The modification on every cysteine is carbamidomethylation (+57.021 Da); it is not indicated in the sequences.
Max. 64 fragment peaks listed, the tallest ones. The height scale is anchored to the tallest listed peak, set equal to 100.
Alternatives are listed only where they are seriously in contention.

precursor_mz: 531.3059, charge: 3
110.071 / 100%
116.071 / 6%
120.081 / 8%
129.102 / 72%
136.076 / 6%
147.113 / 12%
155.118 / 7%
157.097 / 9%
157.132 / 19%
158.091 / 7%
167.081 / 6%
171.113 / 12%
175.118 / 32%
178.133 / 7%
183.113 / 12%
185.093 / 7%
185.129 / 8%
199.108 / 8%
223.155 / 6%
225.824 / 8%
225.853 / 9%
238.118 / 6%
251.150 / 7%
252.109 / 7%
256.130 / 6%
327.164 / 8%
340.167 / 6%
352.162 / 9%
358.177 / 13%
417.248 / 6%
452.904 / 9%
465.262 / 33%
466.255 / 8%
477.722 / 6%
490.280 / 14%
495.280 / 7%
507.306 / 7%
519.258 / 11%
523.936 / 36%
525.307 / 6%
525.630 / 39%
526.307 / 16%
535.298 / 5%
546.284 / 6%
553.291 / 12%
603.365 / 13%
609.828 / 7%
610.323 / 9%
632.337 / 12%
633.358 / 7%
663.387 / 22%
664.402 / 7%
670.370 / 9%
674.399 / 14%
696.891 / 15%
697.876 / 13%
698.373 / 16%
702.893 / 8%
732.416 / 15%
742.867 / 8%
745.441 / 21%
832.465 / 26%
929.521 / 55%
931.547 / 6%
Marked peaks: 175.118 -> y1 | 490.280 -> y4 | 603.365 -> y5 | 674.399 -> y6 | 745.441 -> y7 | 832.465 -> y8 | 929.521 -> y9 | 465.262 -> y9^2+ | 696.891 -> y13^2+ | 732.416 -> y14^2+ | 663.387 -> b6 | 495.280 -> b10^2+ | 158.091 -> y1-NH3 | 183.113 -> b2-NH3 | 525.307 -> p-H2O^3+ | 525.630 -> p-NH3^3+ | 157.097 -> internal PS-CO | 157.132 -> internal AI-CO | 167.081 -> internal PS-H2O | 185.093 -> internal PS | 185.129 -> internal AI | 238.118 -> internal PSA-H2O | 252.109 -> internal NH | 256.130 -> internal PSA | 327.164 -> internal PSAA | 110.071 -> imm(H)
Sequence: KAIVNHPSAALMALR
Posterior probability: 0.99
PTMs: none; Matched intensity: 55%; Bond coverage: 9 of 14; Stretches of unproven order: I3-H6, M12-L14

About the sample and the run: The sample originates from Homo sapiens. Proteins were proteolysed with trypsin. Mass spectrometer Q Exactive, fragmentation HCD.